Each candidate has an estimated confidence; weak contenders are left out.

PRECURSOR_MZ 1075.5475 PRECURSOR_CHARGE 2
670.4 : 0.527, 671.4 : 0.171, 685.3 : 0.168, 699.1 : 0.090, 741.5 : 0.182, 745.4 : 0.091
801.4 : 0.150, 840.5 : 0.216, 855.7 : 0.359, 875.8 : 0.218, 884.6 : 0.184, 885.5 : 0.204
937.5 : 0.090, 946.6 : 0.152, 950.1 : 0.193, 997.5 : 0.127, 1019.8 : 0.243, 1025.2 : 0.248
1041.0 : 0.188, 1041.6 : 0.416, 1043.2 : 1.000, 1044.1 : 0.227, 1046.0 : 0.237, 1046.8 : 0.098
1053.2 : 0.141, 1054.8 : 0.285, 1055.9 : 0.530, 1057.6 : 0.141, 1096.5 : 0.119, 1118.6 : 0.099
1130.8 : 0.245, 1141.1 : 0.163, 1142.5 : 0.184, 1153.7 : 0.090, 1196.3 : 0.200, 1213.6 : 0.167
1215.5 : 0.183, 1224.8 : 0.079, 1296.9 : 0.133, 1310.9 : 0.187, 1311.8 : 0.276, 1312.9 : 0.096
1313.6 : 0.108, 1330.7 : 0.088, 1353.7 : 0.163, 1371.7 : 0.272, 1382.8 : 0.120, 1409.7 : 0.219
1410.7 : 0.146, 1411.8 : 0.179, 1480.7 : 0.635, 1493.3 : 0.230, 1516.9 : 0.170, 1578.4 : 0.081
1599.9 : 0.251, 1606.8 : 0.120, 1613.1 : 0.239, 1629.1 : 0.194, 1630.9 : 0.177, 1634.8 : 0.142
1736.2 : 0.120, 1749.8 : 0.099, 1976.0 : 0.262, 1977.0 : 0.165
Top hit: GPVEHDGFSAVEAIAPGVIER (0.99)
PTMs: none
Matched peaks: 1480.7 = b15+, 670.4 = y6+, 1311.8 = y13+, 1976.0 = b20+, 1409.7 = b14+, 884.6 = y17++, 741.5 = y7+, 1630.9 = y16+, 671.4 = y6+ M+1, 1977.0 = b20+ M+1, 1410.7 = b14+ M+1, 1634.8 = b17+, 997.5 = b10+, 1606.8 = a17+, 1096.5 = b11+, 1312.9 = y13+ M+1, 1153.7 = y11+, 1224.8 = y12+

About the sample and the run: Cleavage enzyme: trypsin. Fragmentation used: CID. The fragment scans are low resolution (about ±0.5 m/z).